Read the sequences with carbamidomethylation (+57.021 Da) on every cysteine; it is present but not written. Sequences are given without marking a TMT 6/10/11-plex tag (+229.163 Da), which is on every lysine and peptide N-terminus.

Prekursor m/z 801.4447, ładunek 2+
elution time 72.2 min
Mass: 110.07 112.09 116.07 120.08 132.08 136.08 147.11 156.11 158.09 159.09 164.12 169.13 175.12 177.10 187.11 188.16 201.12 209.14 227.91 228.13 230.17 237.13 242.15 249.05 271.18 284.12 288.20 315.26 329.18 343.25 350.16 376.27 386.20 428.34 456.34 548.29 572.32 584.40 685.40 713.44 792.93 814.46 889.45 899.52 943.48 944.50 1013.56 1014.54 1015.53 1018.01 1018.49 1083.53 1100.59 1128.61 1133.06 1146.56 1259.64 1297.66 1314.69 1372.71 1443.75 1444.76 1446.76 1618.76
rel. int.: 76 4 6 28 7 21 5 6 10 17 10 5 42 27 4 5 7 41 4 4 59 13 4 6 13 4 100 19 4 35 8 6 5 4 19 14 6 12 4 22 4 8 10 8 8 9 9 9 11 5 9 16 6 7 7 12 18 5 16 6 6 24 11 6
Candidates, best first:
1) LIQEWNSVDLR - almost certain
Calculated monoisotopic mass: 1600.8776 Da
Mass error: -1.7 ppm
Bonds covered: 9 of 10
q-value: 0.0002
Protein match: Bifunctional UDP-N-acetylglucosamine 2-epimerase/N-acetylmannosamine kinase (GNE, Q9Y223)
Protein positions: 491-501
Taxon: Homo sapiens
Order not shown by the fragments: V8-D9
Ion assignments:
112.09  immonium R-NH3
158.09  y1-NH3
159.09  immonium W
175.12  y1
187.11  int SV
230.17  tag ion
242.15  int IQ
271.18  y2-NH3
288.20  y2
315.26  a1
343.25  b1
386.20  y3-NH3
428.34  a2
456.34  b2
584.40  b3
713.44  b4
792.93  prec-NH3++
889.45  y7
899.52  b5
1013.56  b6
1018.49  y8
1100.59  b7
1146.56  y9
1259.64  y10
1297.66  b9-NH3
1314.69  b9

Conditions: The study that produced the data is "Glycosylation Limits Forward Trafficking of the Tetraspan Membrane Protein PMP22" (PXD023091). Material from Homo sapiens was analysed. Sample conditions: strain: HEK293; material: cell lysate; treatment: anti-myc co-immunoprecipitation (PMP22 bait); extract: anti-myc immunoprecipitate; method: TMT 6-plex, MudPIT LC-MS/MS. The enzyme used for digestion was trypsin. Frag. method: HCD.